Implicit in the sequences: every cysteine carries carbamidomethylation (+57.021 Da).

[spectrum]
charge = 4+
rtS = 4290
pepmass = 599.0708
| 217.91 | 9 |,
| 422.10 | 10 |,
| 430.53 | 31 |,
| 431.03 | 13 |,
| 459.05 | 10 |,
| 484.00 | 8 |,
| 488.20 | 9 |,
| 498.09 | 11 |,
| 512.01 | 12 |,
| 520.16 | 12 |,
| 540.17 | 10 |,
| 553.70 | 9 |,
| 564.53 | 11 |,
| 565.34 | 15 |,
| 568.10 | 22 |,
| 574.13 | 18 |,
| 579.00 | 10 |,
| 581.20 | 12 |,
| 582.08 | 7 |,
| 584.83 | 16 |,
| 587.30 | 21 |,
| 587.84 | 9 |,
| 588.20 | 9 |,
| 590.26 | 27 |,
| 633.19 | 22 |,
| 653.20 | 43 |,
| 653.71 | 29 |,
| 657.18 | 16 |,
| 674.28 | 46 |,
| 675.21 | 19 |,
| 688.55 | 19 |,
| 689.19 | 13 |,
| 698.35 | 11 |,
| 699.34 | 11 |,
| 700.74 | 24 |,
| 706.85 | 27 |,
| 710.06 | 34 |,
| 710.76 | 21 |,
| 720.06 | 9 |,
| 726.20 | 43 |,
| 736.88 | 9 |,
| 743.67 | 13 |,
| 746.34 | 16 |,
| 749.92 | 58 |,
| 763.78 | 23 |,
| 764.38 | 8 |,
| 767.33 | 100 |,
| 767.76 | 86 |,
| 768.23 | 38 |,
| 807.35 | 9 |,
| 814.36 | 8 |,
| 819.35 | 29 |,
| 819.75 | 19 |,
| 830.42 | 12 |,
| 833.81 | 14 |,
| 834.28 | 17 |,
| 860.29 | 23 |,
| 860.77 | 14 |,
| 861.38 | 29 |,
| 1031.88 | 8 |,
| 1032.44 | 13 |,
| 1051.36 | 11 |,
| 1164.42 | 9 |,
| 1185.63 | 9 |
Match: FKPYPVHPLPEIDWSQQIAK
Posterior probability: 99%
Precursor mass error: -1.6 ppm
Bonds covered: 13 of 19
Ions assigned:
y2 217.91
y4 459.05
y5 587.30
y6 674.28
y7 860.29
y8++ 488.20
y15+++ 587.84
y18+++ 706.85
b5 633.19
b8++ 484.00
b9++ 540.17
b11++ 653.20
b12++ 710.06
b13++ 767.33
b14+++ 574.13
b17++ 1032.44
b18+++ 726.20
b19+++ 749.92
y6 iso1 675.21

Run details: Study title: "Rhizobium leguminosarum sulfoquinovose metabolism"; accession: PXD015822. Organism of origin: Rhizobium cf. leguminosarum. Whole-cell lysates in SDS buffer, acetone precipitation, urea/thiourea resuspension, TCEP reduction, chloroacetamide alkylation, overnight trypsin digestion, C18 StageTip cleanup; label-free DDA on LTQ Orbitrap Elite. Conditions of this sample: material: whole cell lysate; treatment: sulfoquinovose. The proteins were cleaved with trypsin. Run on LTQ Orbitrap Elite, fragmented with CID. Expect fragment mass errors of up to 0.5 m/z.